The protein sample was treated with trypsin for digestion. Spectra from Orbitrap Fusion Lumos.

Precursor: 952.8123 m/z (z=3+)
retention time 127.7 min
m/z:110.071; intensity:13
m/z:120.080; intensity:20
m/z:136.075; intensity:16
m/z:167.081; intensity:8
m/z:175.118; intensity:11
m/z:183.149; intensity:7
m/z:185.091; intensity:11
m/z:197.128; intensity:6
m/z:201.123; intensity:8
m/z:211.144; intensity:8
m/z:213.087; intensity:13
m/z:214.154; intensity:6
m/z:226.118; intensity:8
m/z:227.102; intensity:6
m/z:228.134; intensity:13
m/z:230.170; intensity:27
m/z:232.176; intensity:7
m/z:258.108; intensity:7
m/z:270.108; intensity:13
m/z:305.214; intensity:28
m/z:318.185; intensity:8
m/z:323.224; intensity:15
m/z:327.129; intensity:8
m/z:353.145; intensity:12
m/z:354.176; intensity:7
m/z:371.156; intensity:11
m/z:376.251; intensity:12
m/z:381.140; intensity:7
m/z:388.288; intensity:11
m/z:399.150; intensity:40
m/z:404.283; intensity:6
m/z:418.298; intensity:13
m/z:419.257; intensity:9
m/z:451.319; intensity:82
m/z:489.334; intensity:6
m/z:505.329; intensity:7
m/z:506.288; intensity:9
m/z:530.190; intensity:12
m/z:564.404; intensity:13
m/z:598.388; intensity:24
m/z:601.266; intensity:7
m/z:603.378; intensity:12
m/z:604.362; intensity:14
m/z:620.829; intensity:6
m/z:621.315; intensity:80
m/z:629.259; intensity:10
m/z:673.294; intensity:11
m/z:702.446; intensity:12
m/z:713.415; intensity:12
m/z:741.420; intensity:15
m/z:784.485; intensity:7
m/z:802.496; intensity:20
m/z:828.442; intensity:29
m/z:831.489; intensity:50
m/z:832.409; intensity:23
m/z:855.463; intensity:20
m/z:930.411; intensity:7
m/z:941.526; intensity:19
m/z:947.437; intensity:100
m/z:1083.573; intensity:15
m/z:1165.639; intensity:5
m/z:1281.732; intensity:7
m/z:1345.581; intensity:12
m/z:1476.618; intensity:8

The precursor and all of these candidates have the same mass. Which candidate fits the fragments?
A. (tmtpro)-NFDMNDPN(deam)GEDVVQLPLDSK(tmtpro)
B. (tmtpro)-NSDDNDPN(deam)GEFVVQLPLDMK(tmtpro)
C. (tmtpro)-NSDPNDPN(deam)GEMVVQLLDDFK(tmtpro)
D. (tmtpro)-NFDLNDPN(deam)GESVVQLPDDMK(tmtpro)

The answer is C, (tmtpro)-NSDPNDPN(deam)GEMVVQLLDDFK(tmtpro).

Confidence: 90%
Peak assignments:
  120.080 imm(F)
  185.091 int DP-CO
  213.087 int DP
  228.134 int VQ
  270.108 int PN(deam)G
  305.214 tag ion
  327.129 int DPN
  399.150 int PN(deam)GE
  419.257 b1+
  451.319 y1+
  506.288 b2+
  530.190 int PN(deam)GEM
  598.388 y2+
  621.315 b3+
  629.259 int PN(deam)GEMV
  713.415 y3+
  828.442 y4+
  832.409 b5+
  930.411 b6-NH3+
  941.526 y5+
  947.437 b6+
  1165.639 y7-NH3+
  1281.732 y8+
  1345.581 b10+
  1476.618 b11+